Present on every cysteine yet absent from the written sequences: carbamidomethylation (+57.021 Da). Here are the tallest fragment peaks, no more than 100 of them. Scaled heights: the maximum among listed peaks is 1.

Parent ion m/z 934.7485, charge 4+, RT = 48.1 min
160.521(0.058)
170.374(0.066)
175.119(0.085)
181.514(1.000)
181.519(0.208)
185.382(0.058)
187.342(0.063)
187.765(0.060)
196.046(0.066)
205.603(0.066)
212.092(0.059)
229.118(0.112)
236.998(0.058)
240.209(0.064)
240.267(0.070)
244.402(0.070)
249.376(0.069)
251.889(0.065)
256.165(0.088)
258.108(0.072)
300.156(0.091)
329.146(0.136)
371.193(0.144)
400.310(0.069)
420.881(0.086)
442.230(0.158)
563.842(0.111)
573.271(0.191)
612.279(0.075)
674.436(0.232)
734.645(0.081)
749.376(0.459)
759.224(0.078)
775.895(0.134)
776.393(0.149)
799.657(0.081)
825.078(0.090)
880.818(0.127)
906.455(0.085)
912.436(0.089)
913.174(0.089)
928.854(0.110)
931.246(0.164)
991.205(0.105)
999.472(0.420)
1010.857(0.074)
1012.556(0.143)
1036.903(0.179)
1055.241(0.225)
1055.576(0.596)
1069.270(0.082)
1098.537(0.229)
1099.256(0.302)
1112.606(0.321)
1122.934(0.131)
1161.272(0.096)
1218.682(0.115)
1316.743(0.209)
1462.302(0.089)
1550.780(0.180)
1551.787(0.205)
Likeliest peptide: AALDAMGANSTTPVLVPVKLHVPAGQVVSYPACVFR, probability 90%
Modifications: only the fixed ones
Mass error: +0.2 ppm
Backbone bonds with an ion: 14 of 35
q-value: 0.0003
Protein match: Uncharacterized protein (CHLRE_01g029350v5, A0A2K3E6N2)
Fragment assignments:
  175.119 y1
  229.118 internal-LD
  256.165 b3
  300.156 internal-ALD
  371.193 b4
  442.230 b5
  573.271 b6
  612.279 b7-H2O
  674.436 internal-PVKLHV
  749.376 y6
  775.895 y14²⁺
  776.393 y14²⁺ M+1
  912.436 y7
  913.174 b28³⁺
  999.472 y8
  1012.556 y28³⁺
  1055.241 y30³⁺
  1055.576 y19-NH3²⁺
  1098.537 y9
  1112.606 y20²⁺
  1218.682 y22²⁺
  1316.743 y24²⁺
  1550.780 y14
  1551.787 y14 M+1

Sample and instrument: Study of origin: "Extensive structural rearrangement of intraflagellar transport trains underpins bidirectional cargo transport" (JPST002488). Source organism: Chlamydomonas reinhardtii. Deciliated cilia cross-linked in situ with 1 mM DSSO, acetone precipitated, reduced, alkylated, digested with trypsin/LysC, C18 desalted, fractionated by Superdex 30 size exclusion chromatography; Orbitrap Eclipse LC-MS with FAIMS at several compensation voltages. The sample: strain: CC-4422 (dhc1b-3, mt+); genotype: dhc1b-3 temperature-sensitive dynein-2 heavy chain mutant; material: cilia; treatment: 34 °C for 10 hours, in situ DSSO cross-linking; medium: Tris-acetate-phosphate (TAP); extract: DSSO cross-linked peptides, size exclusion chromatography fraction; fraction: SEC B2. Digestion enzyme: trypsin. Instrument | Orbitrap Eclipse.